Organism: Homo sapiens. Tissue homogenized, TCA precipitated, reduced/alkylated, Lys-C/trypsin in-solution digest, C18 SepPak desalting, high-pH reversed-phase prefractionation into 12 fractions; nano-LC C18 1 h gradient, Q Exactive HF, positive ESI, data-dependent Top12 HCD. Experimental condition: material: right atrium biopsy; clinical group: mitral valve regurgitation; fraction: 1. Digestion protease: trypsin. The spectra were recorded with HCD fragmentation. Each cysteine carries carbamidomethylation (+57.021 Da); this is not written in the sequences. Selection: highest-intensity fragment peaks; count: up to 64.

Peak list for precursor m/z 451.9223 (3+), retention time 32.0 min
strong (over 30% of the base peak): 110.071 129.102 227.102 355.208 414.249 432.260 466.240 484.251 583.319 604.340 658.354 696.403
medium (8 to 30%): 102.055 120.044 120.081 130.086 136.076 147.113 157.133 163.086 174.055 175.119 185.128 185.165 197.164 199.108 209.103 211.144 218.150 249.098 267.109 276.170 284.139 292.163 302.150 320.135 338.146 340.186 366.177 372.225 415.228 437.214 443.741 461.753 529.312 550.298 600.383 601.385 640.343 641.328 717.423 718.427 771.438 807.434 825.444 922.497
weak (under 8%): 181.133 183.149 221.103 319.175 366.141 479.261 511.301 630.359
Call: KW[+3.9949]LPELVEHAK
Match confidence: high
Also possible: nothing close
Chemical formula: C63H100N16O17
Precursor error: -0.1 ppm
Matched intensity: 76%
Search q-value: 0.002
Species: Homo sapiens
Precursor neutral mass: 1352.745 Da
Order not shown by the fragments: K1-W2
Peaks accounted for:
102.055 → imm. E
110.071 → imm. H
129.102 → y1-H2O
130.086 → y1-NH3
147.113 → y1
183.149 → int. LP-CO
199.108 → int. PE-CO
209.103 → int. HA
211.144 → int. LP
218.150 → y2
227.102 → int. PE
249.098 → int. EH-H2O
267.109 → int. EH
292.163 → y5++
302.150 → b2-NH3
319.175 → b2
320.135 → int. EHA-H2O
338.146 → int. EHA
340.186 → int. LPE
355.208 → y3
366.177 → int. VEH
414.249 → b3-H2O
432.260 → b3
437.214 → int. VEHA
461.753 → y8++
466.240 → y4-H2O
479.261 → int. LVEH
484.251 → y4
511.301 → b4-H2O
529.312 → b4
583.319 → y5
630.359 → a5
640.343 → b5-H2O
641.328 → b5-NH3
658.354 → b5
696.403 → y6
771.438 → b6
807.434 → y7-H2O
825.444 → y7
922.497 → y8